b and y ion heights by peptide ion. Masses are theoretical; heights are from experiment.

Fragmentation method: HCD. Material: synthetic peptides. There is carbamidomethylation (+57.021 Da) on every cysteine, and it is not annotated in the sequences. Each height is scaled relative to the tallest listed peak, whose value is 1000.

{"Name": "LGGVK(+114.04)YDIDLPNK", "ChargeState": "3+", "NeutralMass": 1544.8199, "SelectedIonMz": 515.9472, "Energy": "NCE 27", "data": [[147.113, 50, "y1"], [171.113, 180, "b2"], [228.134, 80, "b3"], [261.156, 100, "y2"], [327.203, 90, "b4"], [350.205, 50, "y6²⁺"], [358.208, 910, "y3"], [424.219, 120, "b7²⁺"], [471.293, 350, "y4"], [538.275, 40, "b9²⁺"], [569.341, 200, "b5"], [586.320, 1000, "y5"], [610.320, 290, "y9²⁺"], [659.854, 200, "y10²⁺"], [688.364, 170, "y11²⁺"], [699.404, 350, "y6"], [716.875, 400, "y12²⁺"], [732.404, 80, "b6"], [814.430, 350, "y7"], [847.431, 490, "b7"], [977.494, 260, "y8"], [1075.542, 180, "b9"], [1219.632, 30, "y9"]]}

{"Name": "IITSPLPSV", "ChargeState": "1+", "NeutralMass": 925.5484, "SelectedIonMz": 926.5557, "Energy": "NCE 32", "data": [[205.118, 40, "y2"], [227.175, 120, "b2"], [302.171, 1000, "y3"], [328.223, 60, "b3"], [415.255, 110, "y4"], [512.308, 360, "y5"], [599.340, 60, "y6"], [625.392, 80, "b6"], [700.388, 10, "y7"]]}

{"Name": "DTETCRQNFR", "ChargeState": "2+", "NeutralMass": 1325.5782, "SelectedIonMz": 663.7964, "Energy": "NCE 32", "data": [[175.119, 130, "y1"], [217.082, 50, "b2"], [322.187, 40, "y2"], [346.124, 20, "b3"], [436.230, 40, "y3"], [440.714, 20, "y6²⁺"], [447.172, 20, "b4"], [491.238, 180, "y7²⁺"], [555.759, 20, "y8²⁺"], [564.289, 80, "y4"], [606.283, 1000, "y9²⁺"], [763.304, 30, "b6"], [891.362, 20, "b7"], [1005.405, 50, "b8"], [1152.474, 60, "b9"]]}

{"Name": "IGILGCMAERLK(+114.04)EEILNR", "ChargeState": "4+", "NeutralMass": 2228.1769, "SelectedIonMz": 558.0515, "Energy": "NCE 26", "data": [[171.113, 200, "b2"], [175.119, 20, "y1"], [258.169, 30, "y4²⁺"], [284.197, 270, "b3"], [289.162, 60, "y2"], [397.281, 110, "b4"], [402.246, 210, "y3"], [454.302, 20, "b5"], [486.264, 30, "b12³⁺"], [495.611, 30, "y11³⁺"], [508.280, 50, "y7²⁺"], [515.330, 140, "y4"], [529.278, 20, "b13³⁺"], [539.291, 50, "y12³⁺"], [551.281, 30, "b10²⁺"], [564.822, 30, "y8²⁺"], [592.635, 130, "y13³⁺"], [609.987, 30, "b15³⁺"], [611.642, 660, "y14³⁺"], [614.333, 110, "b6"], [642.873, 60, "y9²⁺"], [644.373, 120, "y5"], [649.336, 1000, "y15³⁺"], [687.031, 330, "y16³⁺"], [706.038, 890, "y17³⁺"], [707.394, 320, "y10²⁺"], [742.913, 560, "y11²⁺"], [745.374, 30, "b7"], [773.415, 180, "y6"], [808.433, 440, "y12²⁺"], [857.934, 30, "b14²⁺"], [888.448, 140, "y13²⁺"], [914.476, 20, "b15²⁺"], [916.959, 570, "y14²⁺"], [973.501, 210, "y15²⁺"], [1015.553, 30, "y7"], [1101.554, 20, "b10"]]}

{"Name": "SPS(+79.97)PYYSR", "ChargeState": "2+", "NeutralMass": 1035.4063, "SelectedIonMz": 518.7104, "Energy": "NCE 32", "data": [[175.119, 360, "y1"], [185.092, 390, "b2"], [262.151, 80, "y2"], [343.169, 360, "y5²⁺"], [352.090, 80, "b3"], [425.214, 490, "y3"], [475.194, 270, "y7²⁺"], [588.278, 350, "y4"], [685.330, 1000, "y5"], [852.329, 90, "y6"]]}